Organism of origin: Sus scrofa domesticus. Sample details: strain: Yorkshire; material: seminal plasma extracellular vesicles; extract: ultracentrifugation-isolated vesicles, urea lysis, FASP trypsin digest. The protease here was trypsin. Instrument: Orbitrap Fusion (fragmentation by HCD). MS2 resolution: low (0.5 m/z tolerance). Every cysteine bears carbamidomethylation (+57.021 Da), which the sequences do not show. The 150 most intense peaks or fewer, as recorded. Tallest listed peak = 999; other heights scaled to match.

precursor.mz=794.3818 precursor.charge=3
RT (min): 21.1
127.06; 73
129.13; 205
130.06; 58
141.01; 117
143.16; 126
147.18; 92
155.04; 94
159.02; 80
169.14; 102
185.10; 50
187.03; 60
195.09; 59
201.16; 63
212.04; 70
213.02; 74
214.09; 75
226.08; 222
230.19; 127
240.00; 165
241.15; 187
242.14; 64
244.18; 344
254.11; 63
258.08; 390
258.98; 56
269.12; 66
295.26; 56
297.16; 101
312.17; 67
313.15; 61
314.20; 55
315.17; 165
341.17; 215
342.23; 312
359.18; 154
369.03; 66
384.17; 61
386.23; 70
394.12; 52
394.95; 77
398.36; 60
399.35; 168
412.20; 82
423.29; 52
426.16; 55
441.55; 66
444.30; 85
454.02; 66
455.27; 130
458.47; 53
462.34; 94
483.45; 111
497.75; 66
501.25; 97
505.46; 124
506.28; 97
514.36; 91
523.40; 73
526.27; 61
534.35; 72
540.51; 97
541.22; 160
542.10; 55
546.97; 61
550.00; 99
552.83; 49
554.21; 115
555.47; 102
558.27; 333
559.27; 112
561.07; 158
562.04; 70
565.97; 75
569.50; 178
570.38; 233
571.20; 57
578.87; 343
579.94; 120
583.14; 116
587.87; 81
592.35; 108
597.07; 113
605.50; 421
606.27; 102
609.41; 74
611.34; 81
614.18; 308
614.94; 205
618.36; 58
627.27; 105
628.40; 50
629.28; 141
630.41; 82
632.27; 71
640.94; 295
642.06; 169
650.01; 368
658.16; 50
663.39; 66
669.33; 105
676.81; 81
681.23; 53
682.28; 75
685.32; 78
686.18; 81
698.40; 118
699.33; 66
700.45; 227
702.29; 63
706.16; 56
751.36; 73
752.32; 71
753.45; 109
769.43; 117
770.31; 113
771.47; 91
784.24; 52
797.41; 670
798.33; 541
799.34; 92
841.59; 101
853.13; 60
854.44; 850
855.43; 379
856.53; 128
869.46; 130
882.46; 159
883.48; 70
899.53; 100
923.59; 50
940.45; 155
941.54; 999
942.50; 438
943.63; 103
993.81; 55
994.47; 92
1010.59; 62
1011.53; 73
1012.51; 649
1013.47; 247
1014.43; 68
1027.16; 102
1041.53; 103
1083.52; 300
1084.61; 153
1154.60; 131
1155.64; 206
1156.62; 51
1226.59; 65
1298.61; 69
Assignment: QETPKDAEQEAAAASGPAAGGEAPK (99%)
Modified residues: none
Calculated mass: 2380.1143 Da
Error: +3.9 ppm
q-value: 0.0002
Neutral mass: 2380.124 Da
Peak identities: y1+ 147.18 | y2+ 244.18 | y3+ 315.17 | y4+ 444.30 | y5+ 501.25 | y6+ 558.27 | y7+ 629.28 | y8+ 700.45 | y9+ 797.41 | y9++ 399.35 | y10+ 854.44 | y11+ 941.54 | y12+ 1012.51 | y13+ 1083.52 | y14+ 1154.60 | b2+ 258.08 | b3+ 359.18 | b9++ 514.36 | b10++ 578.87 | b11++ 614.18 | b12+ 1298.61 | b12++ 650.01 | b13++ 685.32 | b17++ 841.59 | y1-H2O+ 129.13 | y3-H2O+ 297.16 | y6-NH3+ 541.22 | y7-H2O+ 611.34 | b3-H2O+ 341.17 | b12-H2O++ 640.94 | a2+ 230.19 | y20++ or b8+ 899.53 | y6-NH3+ iso1 542.10 | y6+ iso1 559.27 | y10+ iso1 855.43 | y11+ iso1 942.50 | y12+ iso1 1013.47 | y13+ iso1 1084.61